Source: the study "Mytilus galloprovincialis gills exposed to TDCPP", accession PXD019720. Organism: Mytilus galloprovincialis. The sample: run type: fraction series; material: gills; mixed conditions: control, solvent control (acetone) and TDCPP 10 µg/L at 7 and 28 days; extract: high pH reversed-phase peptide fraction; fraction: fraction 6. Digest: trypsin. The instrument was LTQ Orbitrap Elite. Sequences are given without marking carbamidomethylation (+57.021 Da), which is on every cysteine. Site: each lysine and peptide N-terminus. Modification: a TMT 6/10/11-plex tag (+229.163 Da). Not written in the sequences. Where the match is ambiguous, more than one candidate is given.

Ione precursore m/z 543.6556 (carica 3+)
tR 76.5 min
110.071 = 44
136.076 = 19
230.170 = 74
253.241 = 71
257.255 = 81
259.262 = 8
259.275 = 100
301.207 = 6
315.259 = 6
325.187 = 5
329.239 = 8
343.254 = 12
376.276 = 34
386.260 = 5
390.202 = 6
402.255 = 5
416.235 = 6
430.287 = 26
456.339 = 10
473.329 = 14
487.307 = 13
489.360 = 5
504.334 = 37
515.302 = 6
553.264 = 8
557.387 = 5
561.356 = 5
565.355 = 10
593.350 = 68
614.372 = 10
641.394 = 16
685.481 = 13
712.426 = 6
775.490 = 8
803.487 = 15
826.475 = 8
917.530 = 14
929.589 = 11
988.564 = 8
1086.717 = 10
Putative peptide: VTYPLNAHQK (99%)
Molecular formula: C69[13C]8H123N17[15N]2O19; Monoisotopic mass: 1627.9452 Da; Error: -0.1 ppm; Bond coverage: 8 of 9; Residues the ladder does not order: P4-L5
Peak assignments:
m/z 110.071: imm H
m/z 136.076: imm Y
m/z 230.170: intact tag
m/z 325.187: int(PLN)
m/z 329.239: b1
m/z 376.276: y1
m/z 430.287: b2
m/z 487.307: y2-NH3
m/z 504.334: y2
m/z 565.355: a3
m/z 593.350: b3
m/z 641.394: y3
m/z 712.426: y4
m/z 775.490: a5
m/z 803.487: b5
m/z 826.475: y5
m/z 917.530: b6
m/z 988.564: b7